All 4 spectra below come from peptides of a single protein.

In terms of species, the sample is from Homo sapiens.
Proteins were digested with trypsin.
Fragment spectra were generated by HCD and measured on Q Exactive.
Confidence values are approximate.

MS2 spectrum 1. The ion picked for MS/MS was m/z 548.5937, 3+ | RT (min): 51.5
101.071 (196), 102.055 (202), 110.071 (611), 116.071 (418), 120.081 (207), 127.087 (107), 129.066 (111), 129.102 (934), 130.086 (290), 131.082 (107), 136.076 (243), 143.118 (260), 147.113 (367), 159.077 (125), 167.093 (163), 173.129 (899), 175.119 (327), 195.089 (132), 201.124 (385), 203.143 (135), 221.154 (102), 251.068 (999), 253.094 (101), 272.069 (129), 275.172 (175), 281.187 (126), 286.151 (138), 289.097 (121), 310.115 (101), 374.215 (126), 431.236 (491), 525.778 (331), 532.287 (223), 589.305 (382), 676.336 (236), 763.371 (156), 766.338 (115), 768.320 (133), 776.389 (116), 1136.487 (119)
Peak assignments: [(173.129, "a2"), (110.071, "imm(H)"), (431.236, "y4"), (201.124, "b2"), (589.305, "y6"), (175.119, "y1"), (676.336, "y7"), (532.287, "y5"), (102.055, "imm(E)"), (101.071, "imm(Q)"), (763.371, "y8"), (286.151, "y2-NH3"), (374.215, "y3"), (1136.487, "y11"), (310.115, "GHD internal")]
Rank 1: ISLGHDEESSGTGAQR
P(correct): 99%
Could also be: -

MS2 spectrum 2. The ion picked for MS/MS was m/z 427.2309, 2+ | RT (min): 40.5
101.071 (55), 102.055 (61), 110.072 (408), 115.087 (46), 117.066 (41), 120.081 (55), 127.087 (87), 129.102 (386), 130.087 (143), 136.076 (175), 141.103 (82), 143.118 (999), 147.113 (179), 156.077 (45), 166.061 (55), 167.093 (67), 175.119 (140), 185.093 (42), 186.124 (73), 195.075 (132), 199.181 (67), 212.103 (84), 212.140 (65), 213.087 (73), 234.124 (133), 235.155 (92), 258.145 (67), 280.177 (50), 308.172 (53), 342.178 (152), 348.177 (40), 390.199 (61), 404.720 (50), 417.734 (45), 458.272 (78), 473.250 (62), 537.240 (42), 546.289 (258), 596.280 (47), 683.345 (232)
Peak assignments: [(143.118, "a1"), (110.072, "imm(H)"), (129.102, "y1-H2O"), (546.289, "y5"), (683.345, "y6"), (147.113, "y1"), (342.178, "y6++"), (130.087, "y1-NH3"), (258.145, "y2-H2O"), (102.055, "imm(E)"), (390.199, "y3"), (308.172, "b2"), (280.177, "a2")]
Rank 1: [Carbamidomethyl]-IHGVNEK
P(correct): 90%
Could also be: -

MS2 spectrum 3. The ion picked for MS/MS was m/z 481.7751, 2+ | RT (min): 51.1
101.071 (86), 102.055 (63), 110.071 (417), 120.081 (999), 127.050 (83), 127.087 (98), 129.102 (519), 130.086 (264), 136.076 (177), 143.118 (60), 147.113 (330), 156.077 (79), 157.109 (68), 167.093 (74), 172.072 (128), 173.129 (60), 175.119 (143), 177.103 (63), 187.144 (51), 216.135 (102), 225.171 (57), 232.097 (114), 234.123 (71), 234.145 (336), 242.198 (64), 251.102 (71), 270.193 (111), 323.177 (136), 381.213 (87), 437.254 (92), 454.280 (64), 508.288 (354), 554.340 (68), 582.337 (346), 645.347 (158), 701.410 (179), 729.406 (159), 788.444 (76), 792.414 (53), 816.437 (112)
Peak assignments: [(120.081, "imm(F)"), (129.102, "y1-H2O"), (582.337, "b5"), (234.145, "y2"), (147.113, "y1"), (130.086, "y1-NH3"), (701.410, "a6"), (729.406, "b6"), (816.437, "b7"), (270.193, "b2"), (216.135, "y2-H2O"), (437.254, "b4-NH3"), (381.213, "y3"), (101.071, "imm(Q)"), (788.444, "a7"), (554.340, "a5"), (242.198, "a2"), (454.280, "b4")]
Rank 1: RIPSQFSK
P(correct): 99%
Could also be: -

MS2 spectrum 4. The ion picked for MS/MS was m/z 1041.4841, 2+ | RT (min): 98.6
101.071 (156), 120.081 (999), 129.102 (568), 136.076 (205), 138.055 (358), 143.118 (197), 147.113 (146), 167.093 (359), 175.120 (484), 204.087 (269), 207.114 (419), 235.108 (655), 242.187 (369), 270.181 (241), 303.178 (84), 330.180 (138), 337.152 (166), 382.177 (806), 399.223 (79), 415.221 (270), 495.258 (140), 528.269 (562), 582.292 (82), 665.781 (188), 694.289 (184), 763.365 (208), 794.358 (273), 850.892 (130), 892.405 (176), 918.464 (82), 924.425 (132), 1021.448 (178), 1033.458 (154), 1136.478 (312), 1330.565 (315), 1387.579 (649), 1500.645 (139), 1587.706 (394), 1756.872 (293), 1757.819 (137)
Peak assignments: [(120.081, "imm(F)"), (382.177, "b3"), (235.108, "b2"), (1387.579, "y13"), (175.120, "y1"), (207.114, "a2"), (1587.706, "y15"), (1330.565, "y12"), (1136.478, "y11"), (794.358, "y15++"), (763.365, "y8"), (665.781, "y12++"), (694.289, "y13++"), (1021.448, "y10"), (892.405, "y9"), (101.071, "imm(Q)"), (495.258, "b4"), (1500.645, "y14"), (924.425, "y17++"), (850.892, "y16++"), (303.178, "y2"), (582.292, "b5")]
Rank 1: SFFISLGH[Carbamidomethyl]DEESSGTGAQR
P(correct): 90%
Could also be: -

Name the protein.
N-fatty-acyl-amino acid synthase/hydrolase PM20D1 (PM20D1, Q6GTS8).

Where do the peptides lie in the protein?
RIPSQFSK (38-45), SFFISLGHDEESSGTGAQR (182-200), ISLGHDEESSGTGAQR (185-200), IHGVNEK (463-469).

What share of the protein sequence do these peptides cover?
34 of 502 residues, which is 7%.